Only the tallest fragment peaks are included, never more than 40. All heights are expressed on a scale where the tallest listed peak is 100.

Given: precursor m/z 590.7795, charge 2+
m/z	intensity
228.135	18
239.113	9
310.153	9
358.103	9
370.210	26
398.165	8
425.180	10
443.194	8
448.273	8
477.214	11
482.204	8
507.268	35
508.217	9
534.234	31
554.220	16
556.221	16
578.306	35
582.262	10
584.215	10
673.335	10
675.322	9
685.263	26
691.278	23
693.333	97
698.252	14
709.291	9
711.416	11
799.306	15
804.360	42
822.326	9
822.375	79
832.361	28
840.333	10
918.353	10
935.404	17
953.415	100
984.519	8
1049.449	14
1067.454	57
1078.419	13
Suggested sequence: INMEDAHTHI
Estimated confidence: 70%
Competing matches: INMEDAHTHL 30%
Assignments for the leading candidate:
228.135	18	b2
239.113	9	internal-HT
310.153	9	internal-AHT
358.103	9	none
370.210	26	y3
398.165	8	none
425.180	10	internal-DAHT
443.194	8	none
448.273	8	none
477.214	11	y8++
482.204	8	none
507.268	35	y4
508.217	9	none
534.234	31	y9++
554.220	16	none
556.221	16	none
578.306	35	y5
582.262	10	precursor-NH3++
584.215	10	none
673.335	10	none
675.322	9	y6-H2O
685.263	26	none
691.278	23	none
693.333	97	y6
698.252	14	none
709.291	9	none
711.416	11	none
799.306	15	none
804.360	42	y7-H2O
822.326	9	none
822.375	79	y7
832.361	28	none
840.333	10	none
918.353	10	none
935.404	17	y8-H2O
953.415	100	y8
984.519	8	none
1049.449	14	b9
1067.454	57	y9
1078.419	13	none

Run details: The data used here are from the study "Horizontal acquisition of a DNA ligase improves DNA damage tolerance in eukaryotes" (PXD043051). Sample from Adineta vaga. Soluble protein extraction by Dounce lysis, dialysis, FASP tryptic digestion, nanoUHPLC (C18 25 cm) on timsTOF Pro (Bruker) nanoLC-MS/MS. The sample: material: whole animal soluble protein extract. The protease here was trypsin. Measured on timsTOF Pro.